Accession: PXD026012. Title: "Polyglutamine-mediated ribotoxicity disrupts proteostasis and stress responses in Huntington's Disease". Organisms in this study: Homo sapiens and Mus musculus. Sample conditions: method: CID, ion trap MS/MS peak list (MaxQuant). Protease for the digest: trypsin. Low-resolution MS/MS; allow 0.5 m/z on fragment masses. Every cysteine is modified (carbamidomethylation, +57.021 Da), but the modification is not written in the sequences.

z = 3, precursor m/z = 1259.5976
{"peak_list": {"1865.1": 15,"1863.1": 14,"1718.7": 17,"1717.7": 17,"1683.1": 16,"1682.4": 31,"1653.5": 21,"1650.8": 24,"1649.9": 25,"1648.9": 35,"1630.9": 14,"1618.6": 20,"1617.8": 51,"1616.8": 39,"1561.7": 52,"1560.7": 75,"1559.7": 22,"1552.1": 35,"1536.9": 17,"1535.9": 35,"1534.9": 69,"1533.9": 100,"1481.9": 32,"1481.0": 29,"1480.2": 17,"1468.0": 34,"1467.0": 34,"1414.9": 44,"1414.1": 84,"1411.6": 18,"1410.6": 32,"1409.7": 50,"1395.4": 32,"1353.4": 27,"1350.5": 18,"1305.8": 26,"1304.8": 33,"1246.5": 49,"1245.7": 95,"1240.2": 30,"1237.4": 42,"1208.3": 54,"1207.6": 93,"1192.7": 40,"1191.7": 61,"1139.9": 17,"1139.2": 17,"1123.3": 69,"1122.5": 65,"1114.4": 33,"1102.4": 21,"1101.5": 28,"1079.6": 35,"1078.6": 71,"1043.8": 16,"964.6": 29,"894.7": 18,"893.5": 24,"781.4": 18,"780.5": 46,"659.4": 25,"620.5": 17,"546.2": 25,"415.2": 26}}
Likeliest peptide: (+43.01)-DGQAMLWDLNEGKHLYTLDGGDIINALCFSPNR
Assignment confidence: doubtful, 35%
Peak assignments: 1533.9 is y14; 1078.6 is y9; 1534.9 is y14+i; 1122.5 is b19^2; 1191.7 is y10; 780.5 is y6; 1237.4 is b22^2; 1192.7 is y10+i; 1648.9 is y15; 1079.6 is y9+i; 1467.0 is y26^2; 1304.8 is y11; 964.6 is y8; 415.2 is b4; 1305.8 is y11+i; 1649.9 is y15+i; 659.4 is b6; 546.2 is b5; 893.5 is y7; 1559.7 is y27^2; 781.4 is y6+i; 1350.5 is b24^2; 620.5 is y5; 1717.7 is y30^2; 1630.9 is y15-H2O; 1863.1 is y17